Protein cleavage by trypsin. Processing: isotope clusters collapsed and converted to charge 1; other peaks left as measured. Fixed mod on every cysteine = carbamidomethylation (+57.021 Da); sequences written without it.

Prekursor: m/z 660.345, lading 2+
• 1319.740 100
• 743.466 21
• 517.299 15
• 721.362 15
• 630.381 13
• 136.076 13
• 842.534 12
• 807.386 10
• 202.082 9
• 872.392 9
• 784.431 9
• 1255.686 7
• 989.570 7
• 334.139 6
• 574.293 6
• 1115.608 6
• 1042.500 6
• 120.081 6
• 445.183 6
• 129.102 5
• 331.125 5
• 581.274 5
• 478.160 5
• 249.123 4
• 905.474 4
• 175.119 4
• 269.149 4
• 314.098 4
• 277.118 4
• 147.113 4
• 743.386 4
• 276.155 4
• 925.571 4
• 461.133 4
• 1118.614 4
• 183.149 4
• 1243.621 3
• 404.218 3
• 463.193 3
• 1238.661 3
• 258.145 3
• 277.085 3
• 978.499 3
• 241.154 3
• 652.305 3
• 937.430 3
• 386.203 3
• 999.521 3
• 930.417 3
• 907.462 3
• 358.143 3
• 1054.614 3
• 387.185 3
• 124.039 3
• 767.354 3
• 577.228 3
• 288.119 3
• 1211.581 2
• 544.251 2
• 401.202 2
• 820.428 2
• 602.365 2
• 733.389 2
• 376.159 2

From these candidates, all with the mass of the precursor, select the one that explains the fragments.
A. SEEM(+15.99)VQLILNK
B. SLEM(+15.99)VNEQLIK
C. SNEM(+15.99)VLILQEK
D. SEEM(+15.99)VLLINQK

Answer: C (SNEM(+15.99)VLILQEK).

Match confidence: firm
Fragment annotation: 743.466 y6 | 517.299 y4 | 630.381 y5 | 842.534 y7 | 202.082 b2 | 989.570 y8 | 129.102 y1-H2O | 331.125 b3 | 478.160 b4 | 314.098 b3-NH3 | 147.113 y1 | 276.155 y2 | 925.571 y8-CH4SO | 461.133 b4-NH3 | 1118.614 y9 | 404.218 y3 | 258.145 y2-H2O | 386.203 y3-H2O | 1054.614 y9-CH4SO | 387.185 y3-NH3 | 577.228 b5